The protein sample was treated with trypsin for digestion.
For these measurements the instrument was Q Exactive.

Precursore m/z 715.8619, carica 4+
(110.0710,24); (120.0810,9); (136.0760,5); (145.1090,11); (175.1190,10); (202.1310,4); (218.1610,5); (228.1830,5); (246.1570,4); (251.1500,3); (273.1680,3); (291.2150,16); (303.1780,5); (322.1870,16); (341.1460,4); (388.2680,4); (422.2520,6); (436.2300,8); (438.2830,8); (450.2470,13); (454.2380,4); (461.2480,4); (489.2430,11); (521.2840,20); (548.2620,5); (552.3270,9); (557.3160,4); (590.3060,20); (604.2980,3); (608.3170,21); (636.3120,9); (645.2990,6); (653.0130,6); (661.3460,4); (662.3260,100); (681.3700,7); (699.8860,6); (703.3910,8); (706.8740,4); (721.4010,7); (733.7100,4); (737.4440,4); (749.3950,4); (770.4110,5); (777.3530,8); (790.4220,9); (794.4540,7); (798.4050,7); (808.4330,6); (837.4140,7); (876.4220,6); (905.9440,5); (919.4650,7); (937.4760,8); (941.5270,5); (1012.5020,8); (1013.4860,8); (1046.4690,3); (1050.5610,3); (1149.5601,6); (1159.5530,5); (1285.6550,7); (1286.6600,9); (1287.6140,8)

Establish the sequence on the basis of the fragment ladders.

In neutral form, the 4+ precursor at m/z 715.8619 has a mass of 2859.418 Da.

y ions read from the C-terminal end; the starting point is water plus a proton (19.018):
y1 175.1190: +156.1012 = R
y2 322.1870: +147.0680 = F
y3 436.2300: +114.0430 = N
y5 662.3260: +226.0960 = possibly E + P (order not shown)
y6 777.3530: +115.0270 = D
y7 876.4220: +99.0690 = V
y8 1013.4860: +137.0640 = H
Spacing between the final y ion and MH+: 1846.94 = an unread stretch

b ions, from the N-terminus, starting at a proton (1.007):
b1 202.1310: +201.1237 = G with the terminal +144.10
b2 303.1780: +101.0470 = T
b3 450.2470: +147.0690 = F
b4 521.2840: +71.0370 = A
b5 608.3170: +87.0330 = S
b6 721.4010: +113.0840 = L/I
b7 808.4330: +87.0320 = S
b8 937.4760: +129.0430 = E
b9 1050.5610: +113.0850 = L/I

b 1050.5610 plus y 1013.4860 differs from the neutral mass plus two protons by 797.39 = an unread stretch

The steps fix [iTRAQ4plex]-GTFASLSEL(797.39 Da)HVD(226.0960 Da)NFR, where a mass stands for residues that they leave open. Leu and Ile weigh the same, so both are written L.

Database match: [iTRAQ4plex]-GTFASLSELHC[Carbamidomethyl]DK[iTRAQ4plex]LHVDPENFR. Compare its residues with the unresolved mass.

Gap 797.39 -> HC[Carbamidomethyl]DK[iTRAQ4plex]L (797.398)
Gap 226.0960 -> PE (226.095)
Its calculated mass is 2859.422 Da, and the precursor gives 2859.418.

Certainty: 0.99
Labelled peaks: y5 = 662.3260; immonium H = 110.0710; b5 = 608.3170; b4 = 521.2840; b5-H2O = 590.3060; y2 = 322.1870; b3 = 450.2470; intact tag = 145.1090; y1 = 175.1190; b7-H2O = 790.4220; immonium F = 120.0810; b8 = 937.4760; y3 = 436.2300; b6-H2O = 703.3910; y8 = 1013.4860; y6 = 777.3530; y12++ = 837.4140; b8-H2O = 919.4650; b6 = 721.4010; y7 = 876.4220; a3 = 422.2520; y5-NH3 = 645.2990; y10++ = 699.8860; b7 = 808.4330; int. C[Carbamidomethyl]DK[iTRAQ4plex] = 548.2620; b2 = 303.1780; y13++ = 905.9440; int. C[Carbamidomethyl]DK[iTRAQ4plex]L = 661.3460; b17+++ = 733.7100; int. PEN = 341.1460; b1 = 202.1310; y13+++ = 604.2980; b9 = 1050.5610; int. LH = 251.1500